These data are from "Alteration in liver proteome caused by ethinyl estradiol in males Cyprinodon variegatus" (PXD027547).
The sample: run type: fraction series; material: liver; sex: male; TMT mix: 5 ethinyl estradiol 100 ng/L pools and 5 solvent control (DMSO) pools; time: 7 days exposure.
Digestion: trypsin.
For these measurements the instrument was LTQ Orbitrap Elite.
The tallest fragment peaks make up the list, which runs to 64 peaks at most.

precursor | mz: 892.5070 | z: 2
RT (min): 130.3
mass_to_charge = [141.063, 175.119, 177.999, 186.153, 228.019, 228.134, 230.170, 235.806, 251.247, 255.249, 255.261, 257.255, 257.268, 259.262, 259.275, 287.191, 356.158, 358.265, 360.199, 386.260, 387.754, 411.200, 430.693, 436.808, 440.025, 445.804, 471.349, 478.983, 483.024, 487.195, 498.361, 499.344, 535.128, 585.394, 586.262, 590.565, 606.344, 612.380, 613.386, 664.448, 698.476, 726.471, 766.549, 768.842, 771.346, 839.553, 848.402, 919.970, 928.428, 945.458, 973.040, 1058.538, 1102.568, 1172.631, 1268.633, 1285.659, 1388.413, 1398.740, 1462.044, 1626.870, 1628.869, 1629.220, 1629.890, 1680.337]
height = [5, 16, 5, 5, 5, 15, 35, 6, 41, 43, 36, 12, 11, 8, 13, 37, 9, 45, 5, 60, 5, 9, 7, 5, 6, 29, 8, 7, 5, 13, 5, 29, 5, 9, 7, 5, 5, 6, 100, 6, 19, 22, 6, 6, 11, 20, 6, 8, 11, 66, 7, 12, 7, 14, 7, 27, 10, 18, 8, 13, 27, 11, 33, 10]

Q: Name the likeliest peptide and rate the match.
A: (+229.16)-GVINILPGSGGMVGQR [0.99]

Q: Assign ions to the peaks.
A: 175.119 -> y1 | 360.199 -> y3 | 848.402 -> y9 | 945.458 -> y10 | 1058.538 -> y11 | 1285.659 -> y13 | 1398.740 -> y14 | 287.191 -> b1 | 386.260 -> b2 | 499.344 -> b3 | 613.386 -> b4 | 726.471 -> b5 | 839.553 -> b6 | 928.428 -> y10-NH3 | 1268.633 -> y13-NH3 | 358.265 -> a2 | 471.349 -> a3 | 585.394 -> a4 | 698.476 -> a5 | 228.134 -> internal IN | 356.158 -> internal PGSGG | 487.195 -> internal PGSGGM | 230.170 -> cleaved tag

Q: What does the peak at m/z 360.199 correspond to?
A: Peak at m/z 360.199, assigned y3: the last 3 residues (GQR), charge 1+.